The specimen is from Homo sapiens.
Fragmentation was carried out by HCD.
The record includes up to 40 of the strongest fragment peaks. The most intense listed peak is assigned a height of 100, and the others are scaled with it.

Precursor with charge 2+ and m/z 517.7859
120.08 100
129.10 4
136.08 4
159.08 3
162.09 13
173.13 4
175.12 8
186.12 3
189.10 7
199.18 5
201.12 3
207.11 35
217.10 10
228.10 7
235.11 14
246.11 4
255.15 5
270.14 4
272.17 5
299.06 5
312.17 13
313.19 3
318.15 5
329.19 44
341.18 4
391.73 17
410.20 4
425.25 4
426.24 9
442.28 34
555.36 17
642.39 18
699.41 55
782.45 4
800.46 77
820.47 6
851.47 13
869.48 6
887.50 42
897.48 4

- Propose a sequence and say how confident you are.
  FSTGSLIGPR (prob. 99%)

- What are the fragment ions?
  y1 +R 175.12, y2 +P 272.17, y3 +G 329.19, y4 +I 442.28, y5 +L 555.36, y6 +S 642.39, y7 +G 699.41, y8 +T 800.46, y9 +S 887.50, b2 +FS 235.11, y2-17 255.15, y3-17 312.17, y4-17 425.25, y6-17^2 313.19, y8-18 782.45, y8-18^2 391.73, y9-18 869.48, b2-18 217.10, b3-18 318.15, a2 207.11, int. TG 159.08, int. SL-28 173.13, int. SL 201.12, int. STG-18 228.10, int. STG 246.11, immonium F 120.08

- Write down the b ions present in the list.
  b2.

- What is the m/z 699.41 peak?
  Ion: y7. m/z: 699.41. Corresponds to the last 7 residues (GSLIGPR), charge 1+.

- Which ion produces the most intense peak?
  The ion at m/z 120.08 is immonium F, corresponding to the immonium ion of phenylalanine.